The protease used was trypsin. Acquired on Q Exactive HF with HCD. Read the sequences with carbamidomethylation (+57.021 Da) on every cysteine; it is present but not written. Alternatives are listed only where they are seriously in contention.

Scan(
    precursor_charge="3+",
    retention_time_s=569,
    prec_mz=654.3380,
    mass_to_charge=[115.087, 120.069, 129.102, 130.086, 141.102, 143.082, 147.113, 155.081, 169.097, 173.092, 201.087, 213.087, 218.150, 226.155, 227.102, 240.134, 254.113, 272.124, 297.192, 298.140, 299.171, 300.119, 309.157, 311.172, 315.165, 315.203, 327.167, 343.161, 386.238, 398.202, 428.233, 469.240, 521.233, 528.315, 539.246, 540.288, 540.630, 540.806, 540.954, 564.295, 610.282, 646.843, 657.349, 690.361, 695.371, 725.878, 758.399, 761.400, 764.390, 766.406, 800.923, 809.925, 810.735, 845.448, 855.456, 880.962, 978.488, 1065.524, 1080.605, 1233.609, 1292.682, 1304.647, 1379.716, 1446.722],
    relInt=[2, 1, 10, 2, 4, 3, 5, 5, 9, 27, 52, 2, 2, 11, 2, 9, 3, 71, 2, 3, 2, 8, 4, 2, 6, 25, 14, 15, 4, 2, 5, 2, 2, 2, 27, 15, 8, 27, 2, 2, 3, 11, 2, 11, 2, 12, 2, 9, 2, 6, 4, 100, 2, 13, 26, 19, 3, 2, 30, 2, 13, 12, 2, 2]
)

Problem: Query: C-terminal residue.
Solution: Lysine, symbol K.

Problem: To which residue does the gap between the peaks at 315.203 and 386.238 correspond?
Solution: Difference 71.035, in line with alanine (A) (residue mass 71.037).

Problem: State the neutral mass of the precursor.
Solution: By the relation M = (m/z − 1.00728) × 3, M is 1959.992 Da.

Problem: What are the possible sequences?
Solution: AEAAPAASPDPKPTEAAAPAK (confidence 99%)

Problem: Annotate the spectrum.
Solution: 115.087 is internal AA-CO | 129.102 is y1-H2O | 130.086 is y1-NH3 | 141.102 is internal AP-CO | 143.082 is internal AA | 147.113 is y1 | 169.097 is internal AP | 173.092 is a2 | 201.087 is b2 | 213.087 is internal PD | 218.150 is y2 | 226.155 is internal PK | 240.134 is internal AAP | 254.113 is b3-H2O | 272.124 is b3 | 297.192 is y3-H2O | 300.119 is internal SPD | 311.172 is internal AAPA | 315.165 is a4 | 315.203 is y3 | 327.167 is internal PAAS | 343.161 is b4 | 386.238 is y4 | 428.233 is y9 2+ | 528.315 is y6 | 539.246 is internal PAASPD | 540.806 is y11 2+ | 646.843 is y13 2+ | 690.361 is y14 2+ | 725.878 is y15 2+ | 758.399 is y8 | 761.400 is y16 2+ | 800.923 is y17-H2O 2+ | 809.925 is y17 2+ | 845.448 is y18 2+ | 855.456 is y9 | 880.962 is y19 2+ | 1080.605 is y11 | 1292.682 is y13 | 1304.647 is b14 | 1379.716 is y14

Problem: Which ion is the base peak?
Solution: It is y17 2+ at m/z 809.925: the last 17 residues (PAASPDPKPTEAAAPAK), charge 2+.

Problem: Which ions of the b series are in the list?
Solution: b2, b3, b4 and b14.

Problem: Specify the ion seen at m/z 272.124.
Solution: m/z 272.124 is b3: the first 3 residues (AEA), charge 1+.

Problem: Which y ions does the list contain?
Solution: y1, y2, y3, y4, y6, y8, y9, y11, y13, y14, y15, y16, y17, y18 and y19.